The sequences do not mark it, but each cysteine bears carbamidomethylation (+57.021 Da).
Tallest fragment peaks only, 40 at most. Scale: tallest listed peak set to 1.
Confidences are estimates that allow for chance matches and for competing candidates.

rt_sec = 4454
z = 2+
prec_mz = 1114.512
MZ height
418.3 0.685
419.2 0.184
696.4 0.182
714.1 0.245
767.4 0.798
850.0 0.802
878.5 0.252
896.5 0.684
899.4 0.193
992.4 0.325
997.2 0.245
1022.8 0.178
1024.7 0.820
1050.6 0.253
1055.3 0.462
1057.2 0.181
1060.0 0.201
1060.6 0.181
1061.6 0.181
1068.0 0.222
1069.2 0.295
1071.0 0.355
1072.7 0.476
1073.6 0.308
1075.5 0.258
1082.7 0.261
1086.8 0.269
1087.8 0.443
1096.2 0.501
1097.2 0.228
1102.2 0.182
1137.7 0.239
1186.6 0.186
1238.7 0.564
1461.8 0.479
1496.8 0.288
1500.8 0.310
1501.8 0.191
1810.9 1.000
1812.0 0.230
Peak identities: {"b16": 1810.9, "y9": 1024.7, "y15²⁺": 850.0, "y7": 767.4, "y4": 418.3, "y8": 896.5, "y11": 1238.7, "b13": 1461.8, "y13": 1496.8, "y8-H2O": 878.5, "y10": 1137.7, "b16 M+1": 1812.0, "b11-H2O": 1186.6, "y4 M+1": 419.2}
Proposed sequence: [Formyl]-GLSEDTTEETLKESFDGSVR, unlikely
Observed mass: 2227.009 Da

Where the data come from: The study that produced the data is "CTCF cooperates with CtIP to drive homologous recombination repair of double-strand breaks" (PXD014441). Sample organism: Homo sapiens. Sample details: strain: HEK293T; material: cells; genotype: transient expression of SFB-tagged CTCF; treatment: untreated; dose: 0 Gy; extract: SFB tandem affinity pull-down (streptavidin, S-protein), in-gel trypsin digest. Cleavage enzyme: trypsin. Fragment spectra were generated by CID and measured on Orbitrap Fusion Lumos. Fragment masses are of low resolution, good to about 0.5 m/z.